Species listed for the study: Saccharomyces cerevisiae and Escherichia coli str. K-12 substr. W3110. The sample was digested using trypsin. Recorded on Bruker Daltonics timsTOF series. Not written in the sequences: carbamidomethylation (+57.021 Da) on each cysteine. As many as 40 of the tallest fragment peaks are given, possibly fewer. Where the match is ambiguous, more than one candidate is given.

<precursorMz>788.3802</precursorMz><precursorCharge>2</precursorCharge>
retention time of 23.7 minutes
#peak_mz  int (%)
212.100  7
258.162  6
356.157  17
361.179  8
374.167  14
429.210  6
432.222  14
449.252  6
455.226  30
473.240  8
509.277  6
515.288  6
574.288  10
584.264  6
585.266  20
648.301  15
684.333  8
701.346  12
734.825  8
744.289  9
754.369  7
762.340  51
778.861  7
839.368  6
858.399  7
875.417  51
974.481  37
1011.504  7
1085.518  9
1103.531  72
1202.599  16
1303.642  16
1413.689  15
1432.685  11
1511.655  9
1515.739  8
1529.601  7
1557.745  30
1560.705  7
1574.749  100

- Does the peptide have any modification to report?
  None to report.

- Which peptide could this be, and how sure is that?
  SGQTVEVLNTDAEGR (prob. 0.99)

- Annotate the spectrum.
  b4-H2O 356.16 | y3 361.18 | b4 374.17 | y8-H2O 2+ 429.21 | y4 432.22 | b5-H2O 455.23 | b5 473.24 | b6-H2O 584.26 | y6 648.30 | b7-NH3 684.33 | b7 701.35 | y7 762.34 | y8-NH3 858.40 | y8 875.42 | y9 974.48 | b10-H2O 1011.50 | y10-H2O 1085.52 | y10 1103.53 | y11 1202.60 | y12 1303.64 | y13-H2O 1413.69

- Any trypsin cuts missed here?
  No, none.

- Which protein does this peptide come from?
  Cytosol aminopeptidase (pepA, P68768, Escherichia coli), residues 342 to 356.

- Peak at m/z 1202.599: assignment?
  It is y11 at m/z 1202.599: the last 11 residues (VEVLNTDAEGR), charge 1+.

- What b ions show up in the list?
  b4, b5 and b7.